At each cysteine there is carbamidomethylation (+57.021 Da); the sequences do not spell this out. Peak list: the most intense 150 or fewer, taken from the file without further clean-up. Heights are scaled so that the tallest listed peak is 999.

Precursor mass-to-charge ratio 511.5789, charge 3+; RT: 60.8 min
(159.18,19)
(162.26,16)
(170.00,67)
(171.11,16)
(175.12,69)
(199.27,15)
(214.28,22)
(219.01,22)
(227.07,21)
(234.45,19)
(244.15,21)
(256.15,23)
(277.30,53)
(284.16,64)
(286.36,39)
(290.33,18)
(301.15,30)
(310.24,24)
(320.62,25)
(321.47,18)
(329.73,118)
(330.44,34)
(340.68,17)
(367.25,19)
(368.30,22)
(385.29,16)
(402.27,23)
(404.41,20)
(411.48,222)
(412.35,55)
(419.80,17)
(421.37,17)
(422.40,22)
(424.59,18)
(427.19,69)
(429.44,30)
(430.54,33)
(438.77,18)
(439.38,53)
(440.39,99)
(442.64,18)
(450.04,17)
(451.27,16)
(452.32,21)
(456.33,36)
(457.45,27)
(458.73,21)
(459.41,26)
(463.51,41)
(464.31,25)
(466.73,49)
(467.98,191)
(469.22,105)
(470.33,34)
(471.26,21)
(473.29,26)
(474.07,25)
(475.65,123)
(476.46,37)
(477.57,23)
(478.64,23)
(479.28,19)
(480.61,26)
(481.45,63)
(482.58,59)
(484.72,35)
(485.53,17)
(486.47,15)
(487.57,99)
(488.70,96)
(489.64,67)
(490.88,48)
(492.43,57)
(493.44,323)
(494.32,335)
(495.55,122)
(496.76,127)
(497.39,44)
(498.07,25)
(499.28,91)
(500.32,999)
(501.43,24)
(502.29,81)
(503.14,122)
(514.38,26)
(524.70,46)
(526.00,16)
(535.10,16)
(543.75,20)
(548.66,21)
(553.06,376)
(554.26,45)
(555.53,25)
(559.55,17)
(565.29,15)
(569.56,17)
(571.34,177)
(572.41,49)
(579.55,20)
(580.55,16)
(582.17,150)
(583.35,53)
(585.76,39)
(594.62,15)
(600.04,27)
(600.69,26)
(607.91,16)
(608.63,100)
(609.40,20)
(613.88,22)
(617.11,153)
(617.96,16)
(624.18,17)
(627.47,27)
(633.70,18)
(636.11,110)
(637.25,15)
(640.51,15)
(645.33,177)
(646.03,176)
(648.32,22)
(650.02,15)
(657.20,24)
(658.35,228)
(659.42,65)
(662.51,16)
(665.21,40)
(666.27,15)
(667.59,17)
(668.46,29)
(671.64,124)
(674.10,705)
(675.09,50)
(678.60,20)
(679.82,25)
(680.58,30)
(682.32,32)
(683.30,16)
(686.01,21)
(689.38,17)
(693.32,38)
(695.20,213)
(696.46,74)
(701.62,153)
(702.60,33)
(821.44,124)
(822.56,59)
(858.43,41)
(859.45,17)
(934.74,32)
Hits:
  WGGQGLLYSGSHDR - 0.99
PTMs: none
Chemical formula: C67H97N21O21
Monoisotopic mass: 1531.7168 Da
Mass error: -1.3 ppm
Matched intensity: 29%
Cleavages seen: 11 of 13
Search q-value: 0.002
Protein match: Ribosome assembly protein 4 (RSA4, P25382)
Protein's organism: Saccharomyces cerevisiae
Precursor neutral mass: 1531.715 Da
Matched peaks: 674.10 = y13++, 553.06 = y10++, 658.35 = y6, 411.48 = y7++, 467.98 = y8++, 571.34 = y5, 645.33 = y12++, 617.11 = y11++, 821.44 = y7, 329.73 = y6++, 175.12 = y1, 427.19 = y3, 659.42 = y6 M+1, 822.56 = y7 M+1, 572.41 = y5 M+1, 301.15 = b3, 514.38 = y4, 244.15 = b2

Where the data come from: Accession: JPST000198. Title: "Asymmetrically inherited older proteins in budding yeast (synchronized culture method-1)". Species of origin: Saccharomyces cerevisiae. Recorded for this sample: material: mother cells; treatment: alpha-factor synchronization; time: one cell cycle after G1 release; fraction: fraction 16. Digestion: trypsin. Acquisition instrument: LTQ Orbitrap. Expect fragment mass errors of up to 0.5 m/z.